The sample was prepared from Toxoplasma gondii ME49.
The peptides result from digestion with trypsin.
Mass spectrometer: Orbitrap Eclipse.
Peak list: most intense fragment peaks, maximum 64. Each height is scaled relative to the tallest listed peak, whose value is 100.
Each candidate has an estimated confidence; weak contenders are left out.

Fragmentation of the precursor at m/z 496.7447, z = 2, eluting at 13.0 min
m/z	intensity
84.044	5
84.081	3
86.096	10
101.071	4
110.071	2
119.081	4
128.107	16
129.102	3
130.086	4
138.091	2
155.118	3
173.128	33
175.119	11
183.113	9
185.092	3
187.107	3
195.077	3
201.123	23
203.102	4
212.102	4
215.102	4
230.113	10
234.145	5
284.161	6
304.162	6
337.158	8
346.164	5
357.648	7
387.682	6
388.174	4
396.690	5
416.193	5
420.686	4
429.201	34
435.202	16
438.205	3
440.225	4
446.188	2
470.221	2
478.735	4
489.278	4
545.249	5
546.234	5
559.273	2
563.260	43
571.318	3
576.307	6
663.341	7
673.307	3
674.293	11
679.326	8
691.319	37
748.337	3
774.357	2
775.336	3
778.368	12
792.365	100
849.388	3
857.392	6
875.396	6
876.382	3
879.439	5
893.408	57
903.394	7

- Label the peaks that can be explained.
  y1 at 175.119, y2 at 304.162, y3 at 435.202, y4 at 563.260, y5 at 691.319, y5++ at 346.164, y6 at 792.365, y6++ at 396.690, y7 at 893.408, b2 at 201.123, y4-H2O at 545.249, y4-NH3 at 546.234, y5-H2O at 673.307, y5-NH3 at 674.293, y5-H2O++ at 337.158, y6-H2O at 774.357, y6-NH3 at 775.336, y6-H2O++ at 387.682, y6-NH3++ at 388.174, y7-H2O at 875.396, y7-NH3 at 876.382, y7-H2O++ at 438.205, b2-H2O at 183.113, b3-H2O at 284.161, a2 at 173.128, internal TT-H2O at 185.092, internal TT at 203.102, internal TQ-H2O at 212.102, internal TQ at 230.113, imm E-H2O at 84.044, imm Q at 101.071

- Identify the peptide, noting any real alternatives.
  VTTQQMER [0.99]

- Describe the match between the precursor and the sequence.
  -0.8 ppm, based on a calculated m/z of 496.7451.

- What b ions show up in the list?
  b2.

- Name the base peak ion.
  The ion observed at m/z 792.365 is y6. It represents the last 6 residues (TQQMER), charge 1+.